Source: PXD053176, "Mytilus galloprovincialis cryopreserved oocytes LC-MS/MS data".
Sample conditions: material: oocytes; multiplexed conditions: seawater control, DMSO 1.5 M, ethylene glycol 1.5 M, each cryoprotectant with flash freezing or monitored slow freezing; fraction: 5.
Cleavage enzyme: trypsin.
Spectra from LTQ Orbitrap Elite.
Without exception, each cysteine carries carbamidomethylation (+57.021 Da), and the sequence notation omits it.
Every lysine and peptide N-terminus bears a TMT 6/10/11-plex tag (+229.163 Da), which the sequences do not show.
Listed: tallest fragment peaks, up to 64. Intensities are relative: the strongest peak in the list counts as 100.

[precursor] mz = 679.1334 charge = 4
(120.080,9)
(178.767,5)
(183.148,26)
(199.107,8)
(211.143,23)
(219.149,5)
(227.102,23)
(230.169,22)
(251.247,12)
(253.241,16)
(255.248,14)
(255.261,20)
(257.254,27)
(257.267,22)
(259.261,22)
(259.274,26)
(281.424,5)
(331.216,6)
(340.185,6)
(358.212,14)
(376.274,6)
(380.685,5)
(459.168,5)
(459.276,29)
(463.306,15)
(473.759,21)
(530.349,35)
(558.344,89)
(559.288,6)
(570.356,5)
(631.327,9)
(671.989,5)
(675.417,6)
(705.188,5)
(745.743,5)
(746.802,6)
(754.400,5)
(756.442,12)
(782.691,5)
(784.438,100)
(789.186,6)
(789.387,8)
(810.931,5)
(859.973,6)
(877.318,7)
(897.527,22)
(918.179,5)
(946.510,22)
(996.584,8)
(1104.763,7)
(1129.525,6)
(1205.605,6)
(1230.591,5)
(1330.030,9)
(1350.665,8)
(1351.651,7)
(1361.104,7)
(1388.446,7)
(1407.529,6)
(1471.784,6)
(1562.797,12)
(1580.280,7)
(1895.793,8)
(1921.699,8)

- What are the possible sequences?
  TAGVPELVPLFVTVDPDRDSK
Match confidence: 0.99

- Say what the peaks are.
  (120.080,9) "F immonium"
(178.767,5) "unassigned"
(183.148,26) "unassigned"
(199.107,8) "unassigned"
(211.143,23) "unassigned"
(219.149,5) "unassigned"
(227.102,23) "unassigned"
(230.169,22) "tag ion"
(251.247,12) "unassigned"
(253.241,16) "unassigned"
(255.248,14) "unassigned"
(255.261,20) "unassigned"
(257.254,27) "unassigned"
(257.267,22) "unassigned"
(259.261,22) "unassigned"
(259.274,26) "unassigned"
(281.424,5) "unassigned"
(331.216,6) "b1"
(340.185,6) "int PEL"
(358.212,14) "int PLF"
(376.274,6) "y1"
(380.685,5) "unassigned"
(459.168,5) "unassigned"
(459.276,29) "b3"
(463.306,15) "y2"
(473.759,21) "y6 2+"
(530.349,35) "a4"
(558.344,89) "b4"
(559.288,6) "unassigned"
(570.356,5) "unassigned"
(631.327,9) "y9 2+"
(671.989,5) "unassigned"
(675.417,6) "unassigned"
(705.188,5) "unassigned"
(745.743,5) "unassigned"
(746.802,6) "unassigned"
(754.400,5) "y11 2+"
(756.442,12) "a6"
(782.691,5) "unassigned"
(784.438,100) "b6"
(789.186,6) "unassigned"
(789.387,8) "unassigned"
(810.931,5) "y12 2+"
(859.973,6) "unassigned"
(877.318,7) "unassigned"
(897.527,22) "b7"
(918.179,5) "unassigned"
(946.510,22) "y6"
(996.584,8) "b8"
(1104.763,7) "unassigned"
(1129.525,6) "unassigned"
(1205.605,6) "unassigned"
(1230.591,5) "unassigned"
(1330.030,9) "unassigned"
(1350.665,8) "unassigned"
(1351.651,7) "unassigned"
(1361.104,7) "unassigned"
(1388.446,7) "unassigned"
(1407.529,6) "unassigned"
(1471.784,6) "unassigned"
(1562.797,12) "unassigned"
(1580.280,7) "unassigned"
(1895.793,8) "unassigned"
(1921.699,8) "unassigned"

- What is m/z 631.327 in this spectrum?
  The annotation at m/z 631.327 is y9 2+, which stands for the last 9 residues (TVDPDRDSK), charge 2+.